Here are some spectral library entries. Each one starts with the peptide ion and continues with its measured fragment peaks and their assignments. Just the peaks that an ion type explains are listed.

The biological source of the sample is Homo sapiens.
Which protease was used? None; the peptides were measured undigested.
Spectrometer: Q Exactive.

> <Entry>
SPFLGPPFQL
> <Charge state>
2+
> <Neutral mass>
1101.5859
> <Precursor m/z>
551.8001
# mass/charge intensity annotation
120.079 0.300 F immonium
132.102 0.276 y1
155.081 0.063 internal GP
157.097 0.081 a2
185.092 0.110 b2
242.150 0.273 y2-18
243.134 0.274 y2-17
245.128 0.150 internal PF
260.160 0.144 y2
314.149 0.071 b3-18
332.160 0.167 b3
342.180 0.139 internal PPF
373.185 0.119 internal PFQ
445.242 0.091 b4
502.265 0.736 b5
581.305 0.140 b6-18
599.319 1.000 b6
601.331 0.095 y5
696.372 0.388 b7
825.425 0.121 b8-18
843.440 0.457 b8
How sure: very strong

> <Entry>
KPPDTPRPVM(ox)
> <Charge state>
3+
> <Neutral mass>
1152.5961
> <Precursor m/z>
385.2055
# mass/charge intensity annotation
166.053 0.175 y1
226.155 0.067 b2
276.168 0.041 y5-64^2
308.168 0.055 y5^2
362.174 0.033 y3
438.233 0.171 b4
485.773 0.033 b9-18^2
486.269 0.051 b9-17^2
551.328 0.204 y5-64
615.327 0.284 y5
716.373 0.036 y6
767.403 0.049 y7-64
792.435 0.064 b7
864.459 0.404 y8-64
961.503 1.000 y9-64
988.554 0.310 b9
How sure: very strong

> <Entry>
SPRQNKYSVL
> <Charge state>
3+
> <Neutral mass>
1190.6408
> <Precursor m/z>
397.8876
# mass/charge intensity annotation
132.102 0.575 y1
136.076 0.295 Y immonium
583.293 0.275 b5
694.365 0.124 b6-17
711.389 0.458 b6
846.461 0.337 a7
856.447 0.682 b7-18
874.451 0.341 b7
933.488 0.293 a8
943.472 0.255 b8-18
961.478 0.574 b8
1032.556 1.000 a9
1060.552 0.214 b9
How sure: very strong

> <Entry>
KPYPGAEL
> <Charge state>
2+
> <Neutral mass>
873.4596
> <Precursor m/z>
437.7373
# mass/charge intensity annotation
127.086 0.032 internal PG-28
132.102 0.443 y1
155.081 0.042 internal PG
226.119 0.037 internal PGA
226.155 0.090 b2
243.134 0.159 y2-18
355.161 0.106 internal PGAE
371.208 0.103 b3-18
389.219 0.129 b3
486.252 0.093 y5
543.292 0.198 b5
596.321 0.050 b6-18
614.329 0.628 b6
715.378 0.059 a7
725.358 0.069 b7-18
743.372 1.000 b7
How sure: very strong

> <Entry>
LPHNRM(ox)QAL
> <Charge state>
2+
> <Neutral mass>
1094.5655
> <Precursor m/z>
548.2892
# mass/charge intensity annotation
183.149 0.038 a2
211.144 0.038 b2
235.119 0.040 internal PH
348.203 0.029 b3
482.741 0.063 b8^2
684.378 0.110 y6-64
748.376 0.174 y6
780.354 0.034 internal PHNRM(ox)Q
821.437 0.629 y7-64
868.410 0.061 y7-17
885.433 1.000 y7
893.439 0.066 b7
900.474 0.056 b8-64
918.488 0.306 y8-64
965.458 0.065 y8-17
982.478 0.655 y8
How sure: very strong

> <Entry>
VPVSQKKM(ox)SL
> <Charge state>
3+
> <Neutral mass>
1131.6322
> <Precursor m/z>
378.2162
# mass/charge intensity annotation
132.102 0.123 y1
169.133 0.157 a2
197.128 0.109 b2
219.133 0.041 y2
387.228 0.063 y7-64^2
419.225 0.048 y7^2
459.757 0.045 y8-18^2
494.265 0.069 y4
837.448 0.203 y7
936.518 0.262 y8
969.566 0.302 y9-64
1033.569 1.000 y9
How sure: very strong